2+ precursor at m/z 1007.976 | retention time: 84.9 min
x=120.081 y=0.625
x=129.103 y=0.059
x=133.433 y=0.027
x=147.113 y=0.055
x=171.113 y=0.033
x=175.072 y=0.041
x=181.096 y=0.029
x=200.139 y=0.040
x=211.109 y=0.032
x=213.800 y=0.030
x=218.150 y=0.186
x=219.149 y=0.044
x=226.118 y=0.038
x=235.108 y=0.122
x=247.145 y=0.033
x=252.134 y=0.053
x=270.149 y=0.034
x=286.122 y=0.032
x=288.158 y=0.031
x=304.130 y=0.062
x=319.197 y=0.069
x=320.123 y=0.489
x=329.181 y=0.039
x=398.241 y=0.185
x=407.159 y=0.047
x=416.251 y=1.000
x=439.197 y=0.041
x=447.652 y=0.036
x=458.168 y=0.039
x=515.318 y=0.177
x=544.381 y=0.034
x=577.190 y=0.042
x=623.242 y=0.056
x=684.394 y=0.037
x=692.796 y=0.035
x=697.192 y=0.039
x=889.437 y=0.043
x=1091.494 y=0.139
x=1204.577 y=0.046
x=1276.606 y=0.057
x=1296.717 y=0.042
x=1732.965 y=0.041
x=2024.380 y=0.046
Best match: SSFGDFVALSDVC(+57.02)DVPTAK 0.99
Chemical formula: C88H135N21O31S
Monoisotopic mass: 2013.9354 Da
Matched intensity: 80%
Bond coverage: 9 of 18
Source protein: Bifunctional purine biosynthesis protein ATIC (ATIC, P31939)
Protein positions: 313-331
Protein's organism: Homo sapiens
Residues whose order the peaks leave open: F3-A8, S10-D11, V12-D14
Fragment annotation: 120.081: immonium F; 129.103: y1-H2O; 147.113: y1; 171.113: internal-VA; 175.072: b2; 200.139: y2-H2O; 218.150: y2; 219.149: internal-FV-CO; 235.108: internal-SF; 247.145: internal-FV; 304.130: b3-H2O; 319.197: y3; 320.123: internal-FGD; 398.241: y4-H2O; 416.251: y4; 515.318: y5; 623.242: b6-H2O; 889.437: y8; 1091.494: y10; 1204.577: y11

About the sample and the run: Sample source (organism): Homo sapiens. Experimental condition: material: primary macrophages; treatment: uninfected; time: 6 h; extract: phosphopeptide enrichment (iron affinity); method: Q Exactive positive DDA top10 HCD, 110 min gradient. Fragmented by HCD.